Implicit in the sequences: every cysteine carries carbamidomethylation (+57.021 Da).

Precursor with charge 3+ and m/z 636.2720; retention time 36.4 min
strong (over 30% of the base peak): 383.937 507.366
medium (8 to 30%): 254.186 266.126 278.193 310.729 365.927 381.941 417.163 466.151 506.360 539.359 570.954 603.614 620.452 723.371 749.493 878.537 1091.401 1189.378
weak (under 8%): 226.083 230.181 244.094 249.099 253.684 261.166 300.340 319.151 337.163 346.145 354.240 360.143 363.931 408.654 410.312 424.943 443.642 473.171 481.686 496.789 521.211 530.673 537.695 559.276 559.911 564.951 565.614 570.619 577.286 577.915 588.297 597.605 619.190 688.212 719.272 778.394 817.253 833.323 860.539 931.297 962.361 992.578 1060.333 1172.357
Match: HQAS[+79.9663]DS[+79.9663]ENEELPK[+4.0251]PR[+6.0201]
Assignment confidence: 0.99
Molecular formula: C65[13C]6H111[2H]4N23O34P2; Mass error: +2.0 ppm; Explained intensity: 54%; Backbone bonds with an ion: 10 of 14; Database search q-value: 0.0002; Protein: Protein IWS1 homolog (IWS1, Q96ST2); Species: Homo sapiens; Observed mass: 1905.794 Da; Order not shown by the fragments: H1-Q2, S4-D5, S6-E7, P14-R15
Ion assignments: 278.193 y2; 410.312 y3; 507.366 y4; 254.186 y4²⁺; 620.452 y5; 310.729 y5²⁺; 749.493 y6; 878.537 y7; 992.578 y8; 496.789 y8²⁺; 266.126 b2; 337.163 b3; 619.190 b5; 261.166 y2-NH3; 249.099 b2-NH3; 319.151 b3-H2O; 521.211 b5-H3PO4; 688.212 b6-H3PO4; 817.253 b7-H3PO4; 931.297 b8-H3PO4; 466.151 b8-H3PO4²⁺; 1060.333 b9-H3PO4; 530.673 b9-H3PO4²⁺; 1189.378 b10-H3PO4; 603.614 precursor-H3PO4³⁺; 226.083 int EN-H2O; 230.181 int PK[+4.0251]; 244.094 int EN

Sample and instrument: The sample was obtained from Homo sapiens. Sample details: strain: Jurkat (CD22BBz CAR clone) co-incubated with NALM6; material: cells; time: 15 min co-incubation; extract: phosphopeptides (TiO2 and Fe-NTA enrichment); fraction: high pH fraction 11. Digest: trypsin. The peptide ions were fragmented by HCD; the mass spectrometer was Q Exactive HF-X.